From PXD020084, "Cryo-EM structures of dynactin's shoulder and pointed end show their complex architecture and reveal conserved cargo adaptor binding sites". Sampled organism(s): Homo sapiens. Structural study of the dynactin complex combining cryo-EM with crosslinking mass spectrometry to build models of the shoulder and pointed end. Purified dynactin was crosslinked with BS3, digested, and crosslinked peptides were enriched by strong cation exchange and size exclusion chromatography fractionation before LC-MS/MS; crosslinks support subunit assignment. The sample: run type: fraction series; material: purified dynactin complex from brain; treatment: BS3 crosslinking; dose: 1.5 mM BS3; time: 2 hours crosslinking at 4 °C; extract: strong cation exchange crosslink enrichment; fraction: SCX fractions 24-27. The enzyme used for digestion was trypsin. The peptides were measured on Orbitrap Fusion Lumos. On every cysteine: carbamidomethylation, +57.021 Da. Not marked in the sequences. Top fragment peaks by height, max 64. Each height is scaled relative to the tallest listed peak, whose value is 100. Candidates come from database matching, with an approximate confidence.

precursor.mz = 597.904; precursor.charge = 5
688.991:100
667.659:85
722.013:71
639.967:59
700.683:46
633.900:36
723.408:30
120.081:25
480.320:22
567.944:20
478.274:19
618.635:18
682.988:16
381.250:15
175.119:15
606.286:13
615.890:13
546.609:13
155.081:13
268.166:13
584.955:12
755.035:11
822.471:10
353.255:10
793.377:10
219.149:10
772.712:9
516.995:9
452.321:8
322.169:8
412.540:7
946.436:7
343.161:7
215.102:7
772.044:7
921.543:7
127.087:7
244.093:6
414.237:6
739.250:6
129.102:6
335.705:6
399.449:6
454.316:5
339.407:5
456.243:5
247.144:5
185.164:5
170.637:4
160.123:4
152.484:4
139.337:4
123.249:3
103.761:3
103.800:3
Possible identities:
  GPLLVQDVVFTDEM(ox)AHFDRERIPER (near certain)
Modifications: oxidation on M14
Calculated monoisotopic mass: 2984.4814 Da
Matched intensity: 60%
Backbone bonds with an ion: 14 of 24
Observed mass: 2984.484 Da
Ion assignments: 120.08 = immonium F | 127.09 = a2 | 155.08 = b2 | 175.12 = y1 | 215.10 = internal DV | 219.15 = internal VF-CO | 244.09 = internal QD | 247.14 = internal VF | 268.17 = b3 | 335.71 = y5++ | 343.16 = internal VQD | 353.26 = a4 | 381.25 = b4 | 452.32 = a5 | 456.24 = internal LVQD | 478.27 = y7++ | 480.32 = b5 | 567.94 = y13+++ | 606.29 = y14+++ | 639.97 = y15+++ | 688.99 = y16+++ | 722.01 = y17+++ | 723.41 = b7 | 755.04 = y18+++ | 793.38 = y19+++ | 822.47 = b8 | 921.54 = b9